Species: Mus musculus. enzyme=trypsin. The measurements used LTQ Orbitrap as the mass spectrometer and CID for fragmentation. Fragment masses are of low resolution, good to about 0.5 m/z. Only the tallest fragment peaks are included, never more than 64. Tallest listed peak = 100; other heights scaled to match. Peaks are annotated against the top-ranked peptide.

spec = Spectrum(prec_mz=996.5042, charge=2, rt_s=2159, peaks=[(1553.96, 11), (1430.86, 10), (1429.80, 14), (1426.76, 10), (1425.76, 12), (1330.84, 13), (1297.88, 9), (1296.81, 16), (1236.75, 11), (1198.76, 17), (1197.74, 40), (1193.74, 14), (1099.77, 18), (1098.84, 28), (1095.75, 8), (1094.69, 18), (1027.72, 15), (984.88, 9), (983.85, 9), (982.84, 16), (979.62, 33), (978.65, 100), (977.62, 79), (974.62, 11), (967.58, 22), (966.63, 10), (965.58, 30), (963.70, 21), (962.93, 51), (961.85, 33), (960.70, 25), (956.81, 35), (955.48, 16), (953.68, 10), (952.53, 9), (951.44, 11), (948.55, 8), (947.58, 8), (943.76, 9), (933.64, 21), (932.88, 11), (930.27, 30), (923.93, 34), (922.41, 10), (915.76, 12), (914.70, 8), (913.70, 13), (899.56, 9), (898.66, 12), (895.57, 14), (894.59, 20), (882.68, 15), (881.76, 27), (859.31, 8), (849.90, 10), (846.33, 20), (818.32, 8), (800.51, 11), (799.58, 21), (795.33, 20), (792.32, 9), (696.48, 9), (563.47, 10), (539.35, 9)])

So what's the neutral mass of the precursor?
M = (m/z − 1.00728) × 2 = 1990.994 Da.

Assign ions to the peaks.
563.47	y5
799.58	y7 +HV
898.66	y8 +V
1027.72	y9 +E
1098.84	y10 +A
1197.74	y11 +V
1296.81	y12 +V
1425.76	y13 +E
1553.96	y14 +Q
846.33	y15 2+ +H
881.76	y16 2+ +A
696.48	b6
894.59	b8 +VV
965.58	b9 +A
1094.69	b10 +E
1193.74	b11 +V
1330.84	b12 +H
1429.80	b13 +V
923.93	b17 2+
947.58	b9-H2O
539.35	a5
800.51	y7 isotope
895.57	b8 isotope
966.63	b9 isotope
1095.75	b10 isotope
1099.77	y10 isotope
1198.76	y11 isotope
1297.88	y12 isotope
1426.76	y13 isotope
1430.86	b13 isotope

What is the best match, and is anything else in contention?
TEAHQEVVAEVHVSTVEK
Est. probability: 0.99

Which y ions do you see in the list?
y5, y7, y8, y9, y10, y11, y12, y13, y14, y15 and y16.

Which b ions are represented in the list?
b6, b8, b9, b10, b11, b12, b13 and b17.